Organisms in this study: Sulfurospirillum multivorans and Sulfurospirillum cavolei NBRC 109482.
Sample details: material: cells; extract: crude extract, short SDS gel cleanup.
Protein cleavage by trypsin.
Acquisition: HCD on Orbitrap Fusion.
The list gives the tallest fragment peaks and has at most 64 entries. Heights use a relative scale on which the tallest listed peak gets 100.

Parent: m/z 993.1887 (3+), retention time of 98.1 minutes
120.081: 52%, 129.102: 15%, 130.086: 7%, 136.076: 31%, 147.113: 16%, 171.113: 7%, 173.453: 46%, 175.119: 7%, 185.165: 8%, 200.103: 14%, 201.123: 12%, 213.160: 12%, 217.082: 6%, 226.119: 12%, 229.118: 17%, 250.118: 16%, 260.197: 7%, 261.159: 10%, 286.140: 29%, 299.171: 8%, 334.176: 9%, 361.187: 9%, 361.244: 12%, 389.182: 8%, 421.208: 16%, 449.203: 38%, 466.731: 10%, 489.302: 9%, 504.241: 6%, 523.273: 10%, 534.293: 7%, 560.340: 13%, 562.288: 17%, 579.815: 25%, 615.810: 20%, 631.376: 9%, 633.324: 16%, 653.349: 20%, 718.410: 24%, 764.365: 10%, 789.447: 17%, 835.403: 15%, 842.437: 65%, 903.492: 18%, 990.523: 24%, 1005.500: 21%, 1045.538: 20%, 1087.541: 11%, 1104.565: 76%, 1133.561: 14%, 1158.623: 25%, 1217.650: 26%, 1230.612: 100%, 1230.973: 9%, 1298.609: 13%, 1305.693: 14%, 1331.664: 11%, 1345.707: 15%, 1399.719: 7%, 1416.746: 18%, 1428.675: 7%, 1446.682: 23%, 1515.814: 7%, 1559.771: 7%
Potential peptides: {"MAEKFDLPILFLIDTPGAYPGLAAEER": "99%"}
Modified residues: none | Formula: C138H213N31O40S | Backbone bonds with an ion: 14 of 26 | Protein's organism: Sulfurospirillum multivorans
Identified fragments: 120.081 -> imm(F), 136.076 -> imm(Y), 171.113 -> int. GL, 175.119 -> y1, 201.123 -> int. DL-28, 217.082 -> int. DT, 226.119 -> int. PGA, 229.118 -> int. DL, 261.159 -> int. LF, 389.182 -> int. PGAY, 466.731 -> b8^2, 504.241 -> y4, 523.273 -> b9^2, 579.815 -> b10^2, 615.810 -> y12^2, 653.349 -> b11^2, 835.403 -> b7, 842.437 -> y8, 1005.500 -> y9, 1045.538 -> b9, 1133.561 -> y11, 1158.623 -> b10, 1230.612 -> y12, 1305.693 -> b11, 1331.664 -> y13, 1428.675 -> y14-18, 1446.682 -> y14, 1559.771 -> y15